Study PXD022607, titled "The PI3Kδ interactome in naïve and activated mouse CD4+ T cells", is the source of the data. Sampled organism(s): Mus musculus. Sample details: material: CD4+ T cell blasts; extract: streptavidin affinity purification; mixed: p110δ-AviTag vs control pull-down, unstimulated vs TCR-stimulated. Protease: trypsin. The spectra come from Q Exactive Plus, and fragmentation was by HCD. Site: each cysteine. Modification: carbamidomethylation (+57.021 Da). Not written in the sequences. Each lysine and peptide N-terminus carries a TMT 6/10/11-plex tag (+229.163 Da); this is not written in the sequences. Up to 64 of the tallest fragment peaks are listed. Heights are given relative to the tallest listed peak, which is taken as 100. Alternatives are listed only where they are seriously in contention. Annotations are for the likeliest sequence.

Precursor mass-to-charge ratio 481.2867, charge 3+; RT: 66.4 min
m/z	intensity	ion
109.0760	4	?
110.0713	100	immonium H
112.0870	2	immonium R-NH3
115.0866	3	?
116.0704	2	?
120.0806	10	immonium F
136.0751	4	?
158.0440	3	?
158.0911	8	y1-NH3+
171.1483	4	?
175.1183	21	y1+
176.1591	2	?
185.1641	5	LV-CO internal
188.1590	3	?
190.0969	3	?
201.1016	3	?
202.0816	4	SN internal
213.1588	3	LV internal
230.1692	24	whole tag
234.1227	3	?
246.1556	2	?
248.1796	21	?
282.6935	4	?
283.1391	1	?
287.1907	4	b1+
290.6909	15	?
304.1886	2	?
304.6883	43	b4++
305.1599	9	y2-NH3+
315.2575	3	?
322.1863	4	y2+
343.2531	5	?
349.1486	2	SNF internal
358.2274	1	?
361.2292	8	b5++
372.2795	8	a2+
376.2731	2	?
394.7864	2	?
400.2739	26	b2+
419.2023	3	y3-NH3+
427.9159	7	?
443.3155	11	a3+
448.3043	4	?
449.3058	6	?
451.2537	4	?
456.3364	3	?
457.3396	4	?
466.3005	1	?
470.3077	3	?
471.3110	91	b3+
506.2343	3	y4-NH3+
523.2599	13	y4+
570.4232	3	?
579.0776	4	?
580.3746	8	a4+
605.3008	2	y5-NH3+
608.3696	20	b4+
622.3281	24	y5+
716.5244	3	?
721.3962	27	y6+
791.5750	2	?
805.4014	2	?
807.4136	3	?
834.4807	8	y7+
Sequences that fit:
1. GLAHLVVSNFR (prob. 99%)
Formula: C63[13C]4H109N18[15N]O16; Calculated mass: 1440.8404 Da; Mass error: -1.5 ppm; Bonds covered: 9 of 10; Protein: Perforin-1 (Prf1, P10820); Organism: Mus musculus; Order not fixed by the main ion series: S8-N9